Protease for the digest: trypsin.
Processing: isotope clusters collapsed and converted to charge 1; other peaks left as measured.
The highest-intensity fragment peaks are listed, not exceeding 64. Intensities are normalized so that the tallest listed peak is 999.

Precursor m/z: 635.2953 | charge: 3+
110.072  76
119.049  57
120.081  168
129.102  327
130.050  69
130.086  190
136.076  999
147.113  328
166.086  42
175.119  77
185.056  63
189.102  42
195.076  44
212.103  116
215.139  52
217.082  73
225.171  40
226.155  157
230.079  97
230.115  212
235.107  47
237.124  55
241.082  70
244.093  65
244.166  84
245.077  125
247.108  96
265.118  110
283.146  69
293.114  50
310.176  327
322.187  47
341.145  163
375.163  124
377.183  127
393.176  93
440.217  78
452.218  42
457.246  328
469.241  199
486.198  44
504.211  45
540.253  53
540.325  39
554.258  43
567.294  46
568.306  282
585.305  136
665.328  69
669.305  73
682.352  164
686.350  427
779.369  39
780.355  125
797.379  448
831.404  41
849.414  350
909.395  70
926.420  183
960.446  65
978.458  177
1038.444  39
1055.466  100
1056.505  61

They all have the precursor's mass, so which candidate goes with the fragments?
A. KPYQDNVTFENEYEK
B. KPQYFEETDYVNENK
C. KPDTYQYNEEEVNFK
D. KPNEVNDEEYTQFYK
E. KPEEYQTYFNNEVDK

Select D (KPNEVNDEEYTQFYK). The number of matched b and y ions is 2 for A, 2 for B, 2 for C, 15 for D and 2 for E.

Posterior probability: 0.99
Fragment assignments: F immonium at 120.081; y1-H2O+ at 129.102; y1-NH3+ at 130.086; Y immonium at 136.076; y1+ at 147.113; int PN at 212.103; int DE-CO at 217.082; b2+ at 226.155; int ND at 230.079; int TQ at 230.115; int YT-CO at 237.124; int NE at 244.093; int DE at 245.077; int YT-H2O at 247.108; int YT at 265.118; int EY at 293.114; y2+ at 310.176; b3-H2O+ at 322.187; int PNE at 341.145; int TQF at 377.183; int YTQ at 393.176; y3-NH3+ at 440.217; b4-NH3+ at 452.218; y3+ at 457.246; b4+ at 469.241; y8++ at 554.258; y4-H2O+ at 567.294; b5+ at 568.306; y4+ at 585.305; b6-NH3+ at 665.328; b6+ at 682.352; y5+ at 686.350; b7-H2O+ at 779.369; b7-NH3+ at 780.355; b7+ at 797.379; y6-H2O+ at 831.404; y6+ at 849.414; b8-NH3+ at 909.395; b8+ at 926.420; y7-H2O+ at 960.446; y7+ at 978.458; b9-NH3+ at 1038.444; b9+ at 1055.466